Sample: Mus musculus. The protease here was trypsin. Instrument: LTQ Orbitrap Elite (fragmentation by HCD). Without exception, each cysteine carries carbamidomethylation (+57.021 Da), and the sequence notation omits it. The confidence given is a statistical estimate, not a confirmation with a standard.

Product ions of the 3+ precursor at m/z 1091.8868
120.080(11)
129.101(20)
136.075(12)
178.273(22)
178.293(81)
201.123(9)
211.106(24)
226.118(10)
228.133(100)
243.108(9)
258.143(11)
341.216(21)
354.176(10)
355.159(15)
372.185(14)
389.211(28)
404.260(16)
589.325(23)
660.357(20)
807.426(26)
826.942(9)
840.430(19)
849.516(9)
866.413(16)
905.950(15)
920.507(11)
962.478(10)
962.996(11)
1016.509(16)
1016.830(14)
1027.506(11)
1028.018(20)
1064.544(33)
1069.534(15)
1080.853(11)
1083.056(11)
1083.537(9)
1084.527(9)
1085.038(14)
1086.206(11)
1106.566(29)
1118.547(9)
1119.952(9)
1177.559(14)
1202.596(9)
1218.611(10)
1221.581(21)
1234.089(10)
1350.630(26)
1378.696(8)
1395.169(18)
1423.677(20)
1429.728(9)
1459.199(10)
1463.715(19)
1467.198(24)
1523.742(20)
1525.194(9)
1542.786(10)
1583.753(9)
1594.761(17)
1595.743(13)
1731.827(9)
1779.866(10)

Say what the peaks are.
  389.21 y3 +NQK
  589.33 y5 +SI
  660.36 y6 +A
  807.43 y7 +F
  920.51 y8 +I
  1106.57 y10 +GE
  1221.58 y11 +D
  1350.63 y12 +E
  1463.72 y13 +I
  1594.76 y14 +M
  1731.83 y15 +H
  866.41 y15++
  1395.17 y24++
  1423.68 y25++ +G
  1467.20 y26++ +S
  1523.74 y27++ +L
  228.13 b2 +VQ
  341.22 b3 +L
  1429.73 b13
  1542.79 b14 +L
  840.43 b15++ +H
  905.95 b16++ +M
  962.48 b17++ +I
  1084.53 b19++ +ED
  1177.56 b21++ +GE
  1234.09 b22++ +I
  129.10 y1-H2O
  258.14 y2-NH3
  372.19 y3-NH3
  211.11 b2-NH3
  1086.21 precursor-NH3+++
  201.12 internal-LS
  243.11 internal-NQ
  355.16 internal-PQE
  120.08 F immonium
  136.08 Y immonium
  1085.04 b19++ iso1

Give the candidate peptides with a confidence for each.
VQLSGPQEAEKYVLHMIEDGEIFASINQK
Reliability: 0.99

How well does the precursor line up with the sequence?
The calculated value is m/z 1091.8869, and the resulting error is 0.0 ppm.

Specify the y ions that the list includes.
y3, y5, y6, y7, y8, y10, y11, y12, y13, y14, y15, y24, y25, y26 and y27.

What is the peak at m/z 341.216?
m/z 341.216 represents b3, namely the first 3 residues (VQL), charge 1+.

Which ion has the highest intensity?
That's b2 at m/z 228.133, in other words the first 2 residues (VQ), charge 1+.